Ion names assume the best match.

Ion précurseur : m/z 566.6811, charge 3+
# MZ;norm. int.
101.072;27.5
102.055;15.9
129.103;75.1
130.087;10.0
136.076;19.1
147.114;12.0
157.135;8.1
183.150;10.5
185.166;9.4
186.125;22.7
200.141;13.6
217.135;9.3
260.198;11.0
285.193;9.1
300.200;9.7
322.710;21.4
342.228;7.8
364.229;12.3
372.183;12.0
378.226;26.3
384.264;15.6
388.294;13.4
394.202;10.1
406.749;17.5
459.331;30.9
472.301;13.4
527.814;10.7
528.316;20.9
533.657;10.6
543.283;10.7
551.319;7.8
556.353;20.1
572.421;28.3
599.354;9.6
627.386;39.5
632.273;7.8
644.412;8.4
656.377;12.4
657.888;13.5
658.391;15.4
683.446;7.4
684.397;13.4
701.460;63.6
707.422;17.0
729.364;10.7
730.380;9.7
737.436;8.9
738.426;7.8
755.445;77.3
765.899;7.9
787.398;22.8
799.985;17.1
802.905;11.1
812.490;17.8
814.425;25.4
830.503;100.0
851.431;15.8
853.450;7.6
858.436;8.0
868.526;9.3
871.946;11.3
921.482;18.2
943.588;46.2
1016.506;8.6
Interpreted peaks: y1 = 147.114; y2 = 260.198; y3 = 388.294; y4 = 459.331; y5 = 572.421; y6 = 701.460; y7 = 830.503; y8 = 943.588; y8++ = 472.301; y12++ = 657.888; y13++ = 707.422; y15++ = 799.985; y15+++ = 533.657; b3 = 285.193; b4 = 384.264; b6 = 556.353; b7 = 627.386; b8 = 755.445; b8++ = 378.226; b9 = 868.526; y1-NH3 = 130.087; y6-H2O = 683.446; y6-H2O++ = 342.228; y7-H2O = 812.490; y7-H2O++ = 406.749; y9-NH3++ = 527.814; b8-H2O = 737.436; b8-NH3 = 738.426; a2 = 129.103; int GK = 186.125; int AK = 200.141; Imm-Q = 101.072; Imm-E = 102.055; y12++ 13C = 658.391
Assignment: VGKVTAAQIEEIAKLK [firm, 99%]
Modified residues: none | Formula: C76H136N20O23 | Monoisotopic mass: 1697.0087 Da | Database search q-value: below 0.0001 | Source protein: Large ribosomal subunit protein uL11 (rplK, A0A4P6HJY7) | Measured neutral mass: 1697.021 Da | Order not fixed by the main ion series: G2-K3, T5-A6

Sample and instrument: Recorded for this sample: material: cells; genotype: wild type; treatment: electron donor: ethanol; dose: 20 mM; medium: sulfate basal medium with cobalt and vitamin B12; time: mid-exponential phase. Digestion enzyme: trypsin. Fragmentation: HCD; instrument: Orbitrap Exploris 480.